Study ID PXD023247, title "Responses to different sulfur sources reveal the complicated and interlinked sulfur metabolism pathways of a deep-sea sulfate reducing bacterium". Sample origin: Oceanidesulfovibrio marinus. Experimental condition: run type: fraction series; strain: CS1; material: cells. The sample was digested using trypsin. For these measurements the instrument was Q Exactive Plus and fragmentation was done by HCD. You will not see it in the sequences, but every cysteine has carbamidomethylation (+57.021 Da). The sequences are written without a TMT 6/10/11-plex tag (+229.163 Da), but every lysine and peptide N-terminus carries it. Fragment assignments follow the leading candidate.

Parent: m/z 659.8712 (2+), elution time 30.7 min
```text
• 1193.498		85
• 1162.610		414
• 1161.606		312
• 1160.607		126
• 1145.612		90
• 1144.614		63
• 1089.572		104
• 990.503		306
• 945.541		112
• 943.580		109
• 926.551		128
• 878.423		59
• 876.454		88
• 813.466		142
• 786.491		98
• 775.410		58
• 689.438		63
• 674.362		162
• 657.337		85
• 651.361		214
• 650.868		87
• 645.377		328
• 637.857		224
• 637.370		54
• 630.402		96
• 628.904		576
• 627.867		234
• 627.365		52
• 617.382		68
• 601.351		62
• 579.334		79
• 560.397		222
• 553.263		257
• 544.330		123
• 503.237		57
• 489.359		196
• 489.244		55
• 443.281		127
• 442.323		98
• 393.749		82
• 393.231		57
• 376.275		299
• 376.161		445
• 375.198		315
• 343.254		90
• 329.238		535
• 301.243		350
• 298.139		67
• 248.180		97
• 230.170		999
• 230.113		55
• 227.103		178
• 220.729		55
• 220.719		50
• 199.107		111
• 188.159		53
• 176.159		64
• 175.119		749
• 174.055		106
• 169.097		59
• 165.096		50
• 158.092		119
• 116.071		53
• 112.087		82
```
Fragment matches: y1 = 175.119, y5 = 674.362, y6 = 775.410, y7 = 876.454, y8 = 990.503, b1 = 329.238, b2 = 443.281, b3 = 544.330, b4 = 645.377, b6 = 813.466, b7 = 926.551, b8 = 1144.614, y1-NH3 = 158.092, y2-NH3 = 376.161, y3-NH3 = 489.244, y5-NH3 = 657.337, b4-H2O = 627.365, a1 = 301.243, a4 = 617.382, parent-H2O^2+ = 650.868, parent-NH3^2+ = 651.361, imm. R-NH3 = 112.087, tag ion = 230.170
Peptide call: VNTTPALW(diox)R [90%]
PTMs: dioxidation on W8
Molecular formula: C56[13C]4H96N15[15N]O17
Error: +2.6 ppm
Matched intensity: 49%
Backbone bonds with an ion: 7 of 8
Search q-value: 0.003
Protein: Chaperone protein HtpG (htpG, A0ABX6NKX9)
Position in protein: 228-236
Neutral mass: 1317.728 Da
Order not shown by the fragments: P5-A6